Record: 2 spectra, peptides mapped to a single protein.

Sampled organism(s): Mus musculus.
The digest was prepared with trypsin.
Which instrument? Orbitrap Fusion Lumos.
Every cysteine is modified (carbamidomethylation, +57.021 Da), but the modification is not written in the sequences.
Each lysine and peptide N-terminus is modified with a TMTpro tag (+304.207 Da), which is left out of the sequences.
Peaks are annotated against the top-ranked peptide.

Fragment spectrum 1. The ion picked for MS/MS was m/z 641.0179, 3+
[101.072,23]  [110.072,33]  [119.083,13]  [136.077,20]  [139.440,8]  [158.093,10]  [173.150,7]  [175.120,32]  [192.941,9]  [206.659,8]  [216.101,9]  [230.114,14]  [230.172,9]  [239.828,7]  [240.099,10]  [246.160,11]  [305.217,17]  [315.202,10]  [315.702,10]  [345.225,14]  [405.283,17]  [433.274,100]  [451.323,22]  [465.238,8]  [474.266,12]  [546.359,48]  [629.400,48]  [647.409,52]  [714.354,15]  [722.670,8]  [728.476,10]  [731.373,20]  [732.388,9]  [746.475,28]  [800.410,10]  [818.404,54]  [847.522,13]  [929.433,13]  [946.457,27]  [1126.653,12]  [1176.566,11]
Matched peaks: y1 +R at 175.120; y2 +A at 246.160; y3 +V at 345.225; y4 +E at 474.266; y6 +QE at 731.373; y7 +S at 818.404; y8 +Q at 946.457; b1 +Q at 433.274; b2 +L at 546.359; b3 +T at 647.409; b4 +V at 746.475; b5 +T at 847.522; y1-NH3 at 158.093; y6-NH3 at 714.354; y8-NH3 at 929.433; b3-H2O at 629.400; b4-H2O at 728.476; a1 at 405.283; int QS at 216.101; int TQ at 230.114; imm. Q at 101.072; tag ion at 305.217
Suggested sequence: QLTVTQQSQEEVAR
P(correct): 0.99

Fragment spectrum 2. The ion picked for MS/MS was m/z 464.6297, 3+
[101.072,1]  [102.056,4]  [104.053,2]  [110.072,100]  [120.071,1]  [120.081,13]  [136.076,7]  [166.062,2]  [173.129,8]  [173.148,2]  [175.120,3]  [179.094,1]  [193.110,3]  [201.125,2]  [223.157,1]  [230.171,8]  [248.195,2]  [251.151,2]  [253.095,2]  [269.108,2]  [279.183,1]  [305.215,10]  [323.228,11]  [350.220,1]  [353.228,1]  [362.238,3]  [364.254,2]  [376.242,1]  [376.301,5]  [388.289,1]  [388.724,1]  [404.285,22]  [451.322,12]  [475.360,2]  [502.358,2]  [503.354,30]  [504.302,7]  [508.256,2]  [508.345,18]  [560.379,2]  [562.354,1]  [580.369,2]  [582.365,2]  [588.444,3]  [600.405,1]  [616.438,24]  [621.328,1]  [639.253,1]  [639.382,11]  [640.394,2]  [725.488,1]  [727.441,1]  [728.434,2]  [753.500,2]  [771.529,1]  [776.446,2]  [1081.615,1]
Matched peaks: y1 +K at 451.322; y2 +G at 508.345; y3 +M at 639.382; y4 +H at 776.446; y4^2+ at 388.724; b1 +V at 404.285; b2 +V at 503.354; b3 +L at 616.438; b4 +H at 753.500; a2 at 475.360; a3 at 588.444; int LH-CO at 223.157; int LH at 251.151; int HM at 269.108; int VLH at 350.220; imm. M at 104.053; imm. H at 110.072; tag ion at 305.215
Suggested sequence: VVLHMGK
P(correct): 0.99

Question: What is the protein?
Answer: Huntingtin-interacting protein 1-related protein (Hip1r, Q9JKY5).

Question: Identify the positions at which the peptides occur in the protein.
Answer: QLTVTQQSQEEVAR (474-487), VVLHMGK (893-899).

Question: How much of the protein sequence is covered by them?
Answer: 2% coverage, from 21 of 1068 residues.